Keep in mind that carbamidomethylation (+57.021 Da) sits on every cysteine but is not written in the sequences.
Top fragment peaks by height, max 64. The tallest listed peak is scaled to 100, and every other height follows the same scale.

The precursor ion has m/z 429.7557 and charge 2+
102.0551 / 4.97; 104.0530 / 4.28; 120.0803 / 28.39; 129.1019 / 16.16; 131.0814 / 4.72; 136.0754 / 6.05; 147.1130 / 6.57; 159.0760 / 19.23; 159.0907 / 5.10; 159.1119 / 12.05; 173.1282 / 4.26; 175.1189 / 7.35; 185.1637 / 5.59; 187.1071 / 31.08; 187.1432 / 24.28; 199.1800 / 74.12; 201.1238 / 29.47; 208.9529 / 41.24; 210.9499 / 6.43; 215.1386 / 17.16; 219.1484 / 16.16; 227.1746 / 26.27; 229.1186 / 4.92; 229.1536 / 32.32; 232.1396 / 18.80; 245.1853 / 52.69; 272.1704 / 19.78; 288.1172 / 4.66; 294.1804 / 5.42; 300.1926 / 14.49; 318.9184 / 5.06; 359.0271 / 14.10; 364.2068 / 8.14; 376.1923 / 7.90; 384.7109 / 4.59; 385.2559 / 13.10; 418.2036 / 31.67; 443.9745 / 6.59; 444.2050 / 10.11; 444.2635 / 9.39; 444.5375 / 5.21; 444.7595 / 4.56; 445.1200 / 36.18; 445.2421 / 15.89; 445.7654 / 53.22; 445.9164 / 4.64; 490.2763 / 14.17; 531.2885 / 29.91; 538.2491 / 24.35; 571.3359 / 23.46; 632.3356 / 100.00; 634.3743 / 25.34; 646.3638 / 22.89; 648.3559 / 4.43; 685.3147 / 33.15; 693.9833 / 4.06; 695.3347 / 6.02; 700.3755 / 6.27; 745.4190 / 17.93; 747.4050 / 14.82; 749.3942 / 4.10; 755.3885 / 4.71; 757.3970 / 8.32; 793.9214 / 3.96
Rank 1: LLTLADGR
Reliability: firm, 99%
Not ruled out: none close
Molecular formula: C37H67N11O12 | Calculated monoisotopic mass: 857.4971 Da | Precursor mass error: -0.3 ppm | Matched intensity: 28% | Backbone bonds with an ion: 6 of 7 | Protein's organism: Homo sapiens | Neutral mass: 857.497 Da | Specificity: one end was not made by the enzyme
Ions assigned:
y1: 175.12
a2: 199.18
b2: 227.17
y2: 232.14
y7-H2O 2+: 364.21
y4: 418.20
y5: 531.29
y6: 632.34
y7: 745.42

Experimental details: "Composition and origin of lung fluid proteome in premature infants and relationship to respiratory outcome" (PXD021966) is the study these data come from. Source species: Homo sapiens. Enzyme used for proteolysis: trypsin. Fragmentation: HCD; instrument: Q Exactive.